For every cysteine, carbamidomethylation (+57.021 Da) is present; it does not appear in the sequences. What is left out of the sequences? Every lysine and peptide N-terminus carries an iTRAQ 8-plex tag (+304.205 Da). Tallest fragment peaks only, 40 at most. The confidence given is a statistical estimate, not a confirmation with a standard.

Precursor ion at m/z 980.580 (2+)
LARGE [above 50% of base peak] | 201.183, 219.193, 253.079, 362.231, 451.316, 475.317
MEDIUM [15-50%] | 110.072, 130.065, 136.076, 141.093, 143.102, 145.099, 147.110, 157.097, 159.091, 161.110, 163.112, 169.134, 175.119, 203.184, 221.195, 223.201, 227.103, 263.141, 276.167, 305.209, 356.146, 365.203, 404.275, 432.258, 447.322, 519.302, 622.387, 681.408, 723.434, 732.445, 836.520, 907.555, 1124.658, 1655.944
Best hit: GLFTIASATLTEK
Est. probability: 99%
Other possibilities: none
Modified residues: only the fixed ones
Formula: C75[13C]14H150N20[15N]2O26
Matched intensity: 27%
Protein: Heat shock protein (C7M84_002199, A0A3R7MCL9)
Taxon: Penaeus vannamei
Measured neutral mass: 1959.145 Da
Cleavage: one end was not made by the enzyme
Order not shown by the fragments: S7-L10, T11-E12
Fragment assignments: [(451.32, "y1"), (681.41, "y3"), (1124.66, "y8"), (362.23, "b1"), (475.32, "b2"), (622.39, "b3"), (723.43, "b4"), (836.52, "b5"), (907.56, "b6"), (447.32, "a2")]

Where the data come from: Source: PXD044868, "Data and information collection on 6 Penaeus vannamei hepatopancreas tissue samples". The sample was obtained from Penaeus vannamei. Protein digestion was performed with trypsin. Tandem mass spectra were obtained on Q Exactive HF.